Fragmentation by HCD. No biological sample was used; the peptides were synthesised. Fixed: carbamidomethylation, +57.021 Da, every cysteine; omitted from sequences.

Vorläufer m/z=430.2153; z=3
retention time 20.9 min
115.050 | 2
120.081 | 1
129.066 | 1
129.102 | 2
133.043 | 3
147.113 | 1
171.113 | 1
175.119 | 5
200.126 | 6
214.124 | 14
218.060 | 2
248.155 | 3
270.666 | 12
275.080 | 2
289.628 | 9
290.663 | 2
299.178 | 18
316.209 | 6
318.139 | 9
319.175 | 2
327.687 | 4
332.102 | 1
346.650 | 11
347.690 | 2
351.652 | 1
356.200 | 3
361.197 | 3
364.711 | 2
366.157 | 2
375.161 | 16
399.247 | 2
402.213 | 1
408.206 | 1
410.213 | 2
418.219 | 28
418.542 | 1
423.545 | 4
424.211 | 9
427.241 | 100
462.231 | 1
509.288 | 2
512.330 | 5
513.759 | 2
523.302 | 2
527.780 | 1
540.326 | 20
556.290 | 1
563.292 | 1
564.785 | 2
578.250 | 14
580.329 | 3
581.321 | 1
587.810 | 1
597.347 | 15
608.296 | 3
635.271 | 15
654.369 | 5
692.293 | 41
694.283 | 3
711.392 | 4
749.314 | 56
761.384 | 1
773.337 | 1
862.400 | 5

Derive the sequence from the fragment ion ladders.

The precursor, m/z 430.2153 with charge state 3+, has neutral mass 1287.624 Da.

y fragments, read from the C-terminus, starting with one water and one proton (19.018):
y1 175.119: +156.101 = R
y2 361.197: +186.078 = W
y3 418.219: +57.022 = G
y4 578.250: +160.031 = C(+57.02)
y5 635.271: +57.021 = G
y6 692.293: +57.022 = G
y7 749.314: +57.021 = G
y8 862.400: +113.086 = L/I
Subtracting the last y ion from MH+: 426.23 = residues not identified by this step

b ladder as read from the N-terminus, with a proton (1.007) as the base:
b(n) 427.241: +426.234 = residues not identified by this step
b(n) 540.326: +113.085 = L/I
b(n) 597.347: +57.021 = G
b(n) 654.369: +57.022 = G
b(n) 711.392: +57.023 = G

Together the steps give [426.234 Da]LGGGCGWR, with each open stretch written as its mass. Each L may be isoleucine.

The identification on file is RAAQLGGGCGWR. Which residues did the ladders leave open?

426.234 Da is RAAQ, whose residues add up to 426.234.
Peptide mass: 1287.625 Da (calculated).

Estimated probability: 0.99
Assignments: internal GG 115.050, C(cam) immonium 133.043, internal LG 171.113, y1 175.119, b4++ 214.124, internal GC 218.060, b5++ 270.666, internal GGC 275.080, y4++ 289.628, b6-NH3++ 290.663, y5++ 318.139, b7-NH3++ 319.175, b7++ 327.687, internal GGGC 332.102, y6++ 346.650, b8++ 356.200, y2 361.197, y7++ 375.161, a4 399.247, b4-NH3 410.213, y3 418.219, p-H2O+++ 424.211, b4 427.241, a5 512.330, b5-NH3 523.302, b5 540.326, y4 578.250, b6 597.347, y5 635.271, b7 654.369, y6 692.293, b8 711.392, y7 749.314, y8 862.400